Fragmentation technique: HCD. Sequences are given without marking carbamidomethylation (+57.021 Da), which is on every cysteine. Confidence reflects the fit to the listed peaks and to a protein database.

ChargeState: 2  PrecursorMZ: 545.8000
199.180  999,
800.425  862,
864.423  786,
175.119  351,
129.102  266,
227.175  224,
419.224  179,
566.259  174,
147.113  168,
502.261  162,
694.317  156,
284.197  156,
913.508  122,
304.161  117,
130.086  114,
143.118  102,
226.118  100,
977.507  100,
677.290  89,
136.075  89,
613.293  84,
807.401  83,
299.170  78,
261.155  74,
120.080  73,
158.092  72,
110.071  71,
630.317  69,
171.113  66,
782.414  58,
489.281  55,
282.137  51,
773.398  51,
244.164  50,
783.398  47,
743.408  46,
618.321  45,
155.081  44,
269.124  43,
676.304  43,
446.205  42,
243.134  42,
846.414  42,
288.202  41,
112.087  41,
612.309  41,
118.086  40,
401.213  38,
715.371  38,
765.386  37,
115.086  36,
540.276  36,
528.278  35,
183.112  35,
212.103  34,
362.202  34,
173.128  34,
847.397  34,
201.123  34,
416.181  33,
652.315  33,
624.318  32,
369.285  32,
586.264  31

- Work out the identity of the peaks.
  199.180 (a2), 800.425 (y8-CH4SO), 864.423 (y8), 129.102 (y1-H2O), 227.175 (b2), 419.224 (y4), 566.259 (y5), 147.113 (y1), 502.261 (y5-CH4SO), 694.317 (y6), 284.197 (b3), 913.508 (y9-CH4SO), 130.086 (y1-NH3), 143.118 (int(IG-CO)), 977.507 (y9), 677.290 (y6-NH3), 807.401 (y7), 299.170 (int(GLQ)), 261.155 (y2), 630.317 (y6-CH4SO), 171.113 (int(IG)), 743.408 (y7-CH4SO), 676.304 (y6-H2O), 446.205 (int(GLQM[Oxidation])), 846.414 (y8-H2O), 401.213 (y4-H2O), 362.202 (y3), 847.397 (y8-NH3)

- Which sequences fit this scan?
  IIGLQM[Oxidation]GTNK, 0.99

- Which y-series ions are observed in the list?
  y1, y2, y3, y4, y5, y6, y7, y8 and y9.

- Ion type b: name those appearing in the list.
  b2 and b3.

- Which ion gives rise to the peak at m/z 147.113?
  m/z 147.113 is identified as y1, representing the last residue (K), charge 1+.

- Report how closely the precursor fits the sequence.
  m/z (calc) = 545.7999; error = +0.2 ppm.